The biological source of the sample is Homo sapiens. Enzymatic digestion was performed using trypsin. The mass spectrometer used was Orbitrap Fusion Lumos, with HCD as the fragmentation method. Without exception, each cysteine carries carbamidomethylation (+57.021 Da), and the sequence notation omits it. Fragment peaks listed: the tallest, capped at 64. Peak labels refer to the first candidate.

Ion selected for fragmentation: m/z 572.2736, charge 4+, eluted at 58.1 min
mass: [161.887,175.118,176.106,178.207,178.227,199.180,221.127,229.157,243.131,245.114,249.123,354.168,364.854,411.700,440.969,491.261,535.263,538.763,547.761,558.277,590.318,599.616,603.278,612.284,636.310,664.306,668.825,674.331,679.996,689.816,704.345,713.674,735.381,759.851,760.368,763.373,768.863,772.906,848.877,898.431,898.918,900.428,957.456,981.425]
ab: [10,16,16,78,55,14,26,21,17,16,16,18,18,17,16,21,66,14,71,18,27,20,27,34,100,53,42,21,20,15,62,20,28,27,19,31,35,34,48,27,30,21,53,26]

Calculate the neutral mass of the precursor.
A neutral mass of 2285.065 Da follows from (m/z − 1.00728) × 4.

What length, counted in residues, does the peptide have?
Number of residues: 18.

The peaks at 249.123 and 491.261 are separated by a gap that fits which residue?
The peaks are 242.138 apart, matching lysine (K) with a diglycine remnant of ubiquitin with residue mass 242.138.

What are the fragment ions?
y1 175.118
a2 221.127
b2 249.123
b3 491.261
y4 535.263
y9-H2O++ 538.763
y9++ 547.761
y10-H2O++ 603.278
y10++ 612.284
y5 664.306
y11++ 668.825
y16+++ 679.996
y12++ 704.345
y17+++ 713.674
y13-H2O++ 759.851
y6 763.373
y13++ 768.863
y14++ 848.877
y7 900.428
y8 957.456

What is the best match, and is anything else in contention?
1. FTK(gg)VCEALEHGHVEWSSR, 99%